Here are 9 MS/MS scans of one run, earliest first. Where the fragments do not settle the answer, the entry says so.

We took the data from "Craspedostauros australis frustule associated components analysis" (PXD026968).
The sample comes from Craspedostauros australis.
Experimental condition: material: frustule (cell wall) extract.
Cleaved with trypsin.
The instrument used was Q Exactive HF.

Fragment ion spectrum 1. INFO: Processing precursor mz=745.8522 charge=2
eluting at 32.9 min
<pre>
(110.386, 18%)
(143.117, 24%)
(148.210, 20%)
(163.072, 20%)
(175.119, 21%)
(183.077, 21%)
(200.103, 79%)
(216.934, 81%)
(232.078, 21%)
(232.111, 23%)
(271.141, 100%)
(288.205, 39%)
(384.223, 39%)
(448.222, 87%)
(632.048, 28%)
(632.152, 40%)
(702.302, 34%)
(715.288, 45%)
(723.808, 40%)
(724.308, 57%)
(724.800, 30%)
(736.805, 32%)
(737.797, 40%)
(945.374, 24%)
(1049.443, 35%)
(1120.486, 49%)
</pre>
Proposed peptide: AQAVASGDNDLPM(+15.99)GK as its M+1 isotope
Conf.: probable
Mods: oxidation on M13; Source protein: Molecular chaperone HtpG (CAUS1442_LOCUS1479, A0A7R9ZJY6)
Annotated peaks:
| m/z | ion |
|---|---|
| 183.077 | b2-NH3 |
| 200.103 | b2 |
| 271.141 | b3 |
| 384.223 | y4-CH4SO |
| 448.222 | y4 |
| 1049.443 | y10 |
| 1120.486 | y11 |

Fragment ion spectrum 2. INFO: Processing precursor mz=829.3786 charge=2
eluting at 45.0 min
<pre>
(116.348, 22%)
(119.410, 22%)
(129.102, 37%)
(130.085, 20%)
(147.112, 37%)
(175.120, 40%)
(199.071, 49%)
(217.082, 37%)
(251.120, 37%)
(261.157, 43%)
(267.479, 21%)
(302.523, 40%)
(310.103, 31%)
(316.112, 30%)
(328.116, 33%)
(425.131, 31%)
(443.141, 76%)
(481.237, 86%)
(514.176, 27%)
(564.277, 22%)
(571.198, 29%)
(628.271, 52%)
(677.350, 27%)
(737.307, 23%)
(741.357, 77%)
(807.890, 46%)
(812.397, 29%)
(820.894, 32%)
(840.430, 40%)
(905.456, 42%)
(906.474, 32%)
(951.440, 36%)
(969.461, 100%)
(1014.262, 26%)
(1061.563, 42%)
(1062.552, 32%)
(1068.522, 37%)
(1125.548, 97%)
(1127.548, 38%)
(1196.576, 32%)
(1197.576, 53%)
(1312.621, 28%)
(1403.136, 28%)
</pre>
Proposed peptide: ESEDAGVEVLM(+15.99)GYNK as its M+1 isotope
Conf.: confident
Mods: oxidation on M11
Annotated peaks:
| m/z | ion |
|---|---|
| 129.102 | y1-H2O |
| 130.085 | y1-NH3 |
| 147.112 | y1 |
| 199.071 | b2-H2O |
| 217.082 | b2 |
| 261.157 | y2 |
| 316.112 | int. EDA |
| 328.116 | b3-H2O |
| 443.141 | b4-H2O |
| 481.237 | y4 |
| 514.176 | b5-H2O |
| 564.277 | y5-CH4SO |
| 571.198 | b6-H2O |
| 628.271 | y5 |
| 741.357 | y6 |
| 840.430 | y7 |
| 951.440 | y8-H2O |
| 969.461 | y8 |
| 1068.522 | y9 |
| 1125.548 | y10 |
| 1196.576 | y11 |
| 1197.576 | y11 iso1 |

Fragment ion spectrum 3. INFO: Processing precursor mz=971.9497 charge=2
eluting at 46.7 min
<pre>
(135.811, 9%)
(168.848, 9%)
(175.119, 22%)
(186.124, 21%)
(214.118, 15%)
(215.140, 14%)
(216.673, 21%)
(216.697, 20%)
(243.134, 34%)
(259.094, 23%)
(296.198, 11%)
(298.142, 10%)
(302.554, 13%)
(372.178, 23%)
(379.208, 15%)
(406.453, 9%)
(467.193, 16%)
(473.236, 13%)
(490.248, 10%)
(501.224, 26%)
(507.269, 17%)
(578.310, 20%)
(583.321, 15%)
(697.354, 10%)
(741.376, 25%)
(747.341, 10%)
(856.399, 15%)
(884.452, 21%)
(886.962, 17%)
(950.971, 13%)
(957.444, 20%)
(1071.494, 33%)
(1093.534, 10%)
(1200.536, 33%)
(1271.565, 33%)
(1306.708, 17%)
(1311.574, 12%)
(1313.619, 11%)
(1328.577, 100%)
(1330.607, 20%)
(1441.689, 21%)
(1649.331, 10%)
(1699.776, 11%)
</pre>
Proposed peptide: IEEELGAENTDYAGAGFR as its M+1 isotope
Conf.: confident
Mods: none; Source protein: phosphopyruvate hydratase (CAUS1442_LOCUS7348, A0A7R9WWA1)
Annotated peaks:
| m/z | ion |
|---|---|
| 175.119 | y1 |
| 215.140 | a2 |
| 243.134 | b2 |
| 259.094 | int. EE |
| 372.178 | b3 |
| 379.208 | y3 |
| 490.248 | y5-NH3 |
| 501.224 | b4 |
| 507.269 | y5 |
| 578.310 | y6 |
| 741.376 | y7 |
| 856.399 | y8 |
| 957.444 | y9 |
| 1071.494 | y10 |
| 1200.536 | y11 |
| 1271.565 | y12 |
| 1311.574 | y13-NH3 |
| 1328.577 | y13 |
| 1441.689 | y14 |
| 1699.776 | y16 |

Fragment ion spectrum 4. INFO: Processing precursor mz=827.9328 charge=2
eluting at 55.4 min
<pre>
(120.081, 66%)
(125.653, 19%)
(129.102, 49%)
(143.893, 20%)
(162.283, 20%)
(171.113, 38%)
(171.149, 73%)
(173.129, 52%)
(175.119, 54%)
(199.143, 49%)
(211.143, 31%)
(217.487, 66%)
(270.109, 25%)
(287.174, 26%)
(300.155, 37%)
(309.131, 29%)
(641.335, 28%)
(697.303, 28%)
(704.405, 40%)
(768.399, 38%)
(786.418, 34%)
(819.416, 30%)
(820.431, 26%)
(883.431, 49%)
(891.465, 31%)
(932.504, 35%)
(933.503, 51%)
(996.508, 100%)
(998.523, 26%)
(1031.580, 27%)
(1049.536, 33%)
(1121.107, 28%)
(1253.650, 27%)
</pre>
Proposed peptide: LGETGTVLDLM(+15.99)YAVR as its M+1 isotope
Conf.: confident
Mods: oxidation on M11; Source protein: EF-hand domain-containing protein (CAUS1442_LOCUS5224, A0A6T6FT51)
Annotated peaks:
| m/z | ion |
|---|---|
| 171.113 | b2 |
| 175.119 | y1 |
| 300.155 | b3 |
| 704.405 | y6-CH4SO |
| 768.399 | y6 |
| 883.431 | y7 |
| 996.508 | y8 |
| 1031.580 | y9-CH4SO |
| 1253.650 | y11 |

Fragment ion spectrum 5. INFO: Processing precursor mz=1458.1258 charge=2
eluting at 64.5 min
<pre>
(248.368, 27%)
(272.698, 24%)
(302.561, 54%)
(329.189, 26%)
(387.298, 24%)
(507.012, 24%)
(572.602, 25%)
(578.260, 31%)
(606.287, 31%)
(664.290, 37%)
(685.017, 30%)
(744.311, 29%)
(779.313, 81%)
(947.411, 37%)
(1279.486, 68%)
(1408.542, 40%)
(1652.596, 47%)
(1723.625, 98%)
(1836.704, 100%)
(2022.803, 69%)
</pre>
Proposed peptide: DIDSYNALSVLADEEANEDEDESGWK as its M+1 isotope
Conf.: probable
Mods: none; Source protein: Transmembrane 9 superfamily member (CAUS1442_LOCUS15203, A0A7R9ZT62)
Annotated peaks:
| m/z | ion |
|---|---|
| 606.287 | y5 |
| 779.313 | b7 |
| 1279.486 | y11 |
| 1408.542 | y12 |
| 1652.596 | y14 |
| 1723.625 | y15 |
| 1836.704 | y16 |
| 2022.803 | y18 |

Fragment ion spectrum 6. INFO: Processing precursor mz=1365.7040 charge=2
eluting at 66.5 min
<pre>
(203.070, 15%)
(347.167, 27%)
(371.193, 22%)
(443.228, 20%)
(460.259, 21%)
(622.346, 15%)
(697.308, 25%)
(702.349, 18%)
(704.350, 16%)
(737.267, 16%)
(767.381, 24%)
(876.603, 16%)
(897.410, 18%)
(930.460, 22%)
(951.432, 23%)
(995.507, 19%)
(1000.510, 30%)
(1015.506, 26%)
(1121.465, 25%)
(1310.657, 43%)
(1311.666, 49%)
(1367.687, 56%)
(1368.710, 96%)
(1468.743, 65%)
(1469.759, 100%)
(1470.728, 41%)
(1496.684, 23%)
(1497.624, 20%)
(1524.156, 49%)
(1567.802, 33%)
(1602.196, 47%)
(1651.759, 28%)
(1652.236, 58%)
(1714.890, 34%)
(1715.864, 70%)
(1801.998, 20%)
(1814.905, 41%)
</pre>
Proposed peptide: TNNLTELEVFVTGPNVANIQNIGDR as its M+2 isotope
Conf.: probable
Mods: none; Source protein: Clathrin heavy chain (CAUS1442_LOCUS6088, A0A7R9WU44)
Annotated peaks:
| m/z | ion |
|---|---|
| 347.167 | y3 |
| 443.228 | b4 |
| 460.259 | y4 |
| 702.349 | y6 |
| 897.410 | b8-H2O |
| 1000.510 | y9 |
| 1310.657 | y12 |
| 1311.666 | y12 iso1 |
| 1367.687 | y13 |
| 1468.743 | y14 |
| 1567.802 | y15 |
| 1714.890 | y16 |

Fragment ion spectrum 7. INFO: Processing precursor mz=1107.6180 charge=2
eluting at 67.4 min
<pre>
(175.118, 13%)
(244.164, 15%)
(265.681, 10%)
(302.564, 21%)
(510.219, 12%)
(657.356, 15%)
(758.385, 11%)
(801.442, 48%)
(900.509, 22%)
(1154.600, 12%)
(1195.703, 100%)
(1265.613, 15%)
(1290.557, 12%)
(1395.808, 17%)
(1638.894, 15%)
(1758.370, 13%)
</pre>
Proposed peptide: LDFTVQNSLPVVVPLSDTLR as its M+1 isotope
Conf.: likely
Close rivals: LDFTVQN(+0.98)SLPVVVPLSDTLR - unlikely
The extra dalton could be deamidation or an isotope peak.
Source protein: Uncharacterized protein (CAUS1442_LOCUS6994, A0A7R9ZM09)
Annotated peaks, taking the likeliest candidate:
| m/z | ion |
|---|---|
| 175.118 | y1 |
| 801.442 | y7 |
| 900.509 | y8 |
| 1195.703 | y11 |
| 1395.808 | y13 |

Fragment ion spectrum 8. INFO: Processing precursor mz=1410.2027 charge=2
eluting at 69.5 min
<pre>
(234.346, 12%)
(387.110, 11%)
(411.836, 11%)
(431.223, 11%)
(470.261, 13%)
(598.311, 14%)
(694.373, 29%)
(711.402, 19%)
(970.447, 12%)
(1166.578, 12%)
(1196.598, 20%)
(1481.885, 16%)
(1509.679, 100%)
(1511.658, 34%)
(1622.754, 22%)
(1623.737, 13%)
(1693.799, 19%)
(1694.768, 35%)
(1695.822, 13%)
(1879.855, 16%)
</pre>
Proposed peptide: QLIDQIVEWALPESTSADEVSC(+57.02)TVK as its M+1 isotope
Conf.: probable
Mods: carbamidomethylation on C22; Source protein: Clathrin heavy chain (CAUS1442_LOCUS6088, A0A7R9WU44)
Annotated peaks:
| m/z | ion |
|---|---|
| 470.261 | b4 |
| 598.311 | b5 |
| 694.373 | b6-NH3 |
| 711.402 | b6 |
| 1509.679 | y14 |
| 1622.754 | y15 |
| 1693.799 | y16 |
| 1879.855 | y17 |

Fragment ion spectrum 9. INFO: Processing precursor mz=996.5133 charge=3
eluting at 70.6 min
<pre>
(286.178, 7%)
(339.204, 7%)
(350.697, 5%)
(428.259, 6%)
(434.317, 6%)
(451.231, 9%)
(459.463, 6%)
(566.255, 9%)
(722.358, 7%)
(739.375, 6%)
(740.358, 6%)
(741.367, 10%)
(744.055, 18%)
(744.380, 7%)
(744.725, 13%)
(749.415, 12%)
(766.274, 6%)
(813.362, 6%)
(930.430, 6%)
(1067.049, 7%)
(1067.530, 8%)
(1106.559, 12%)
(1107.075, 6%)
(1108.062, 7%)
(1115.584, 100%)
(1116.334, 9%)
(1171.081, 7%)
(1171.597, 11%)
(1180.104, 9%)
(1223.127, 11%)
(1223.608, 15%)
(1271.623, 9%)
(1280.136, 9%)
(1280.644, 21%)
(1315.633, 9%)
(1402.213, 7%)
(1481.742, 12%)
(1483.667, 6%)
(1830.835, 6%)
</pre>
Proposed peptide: ALTAANSQ(+0.98)PPVQLVDTPVSLFRDDEFR
Conf.: likely
Close rivals: ALTAAN(+0.98)SQPPVQLVDTPVSLFRDDEFR - unlikely; ALTAANSQPPVQLVDTPVSLFRDDEFR as its M+1 isotope - unlikely
Source protein: DUF7467 domain-containing protein (CAUS1442_LOCUS3012, A0A7R9WPN3)
Annotated peaks, taking the likeliest candidate:
| m/z | ion |
|---|---|
| 286.178 | b3 |
| 339.204 | b4-H2O |
| 451.231 | y3 |
| 566.255 | y4 |
| 740.358 | b8-H2O |
| 741.367 | y12²⁺ |
| 1067.049 | y18²⁺ |
| 1106.559 | y19-H2O²⁺ |
| 1107.075 | y19-NH3²⁺ |
| 1115.584 | y19²⁺ |
| 1171.081 | y20-H2O²⁺ |
| 1171.597 | y20-NH3²⁺ |
| 1180.104 | y20²⁺ |
| 1223.608 | y21²⁺ |
| 1271.623 | y22-H2O²⁺ |
| 1280.644 | y22²⁺ |
| 1402.213 | y25²⁺ |
| 1481.742 | y12 |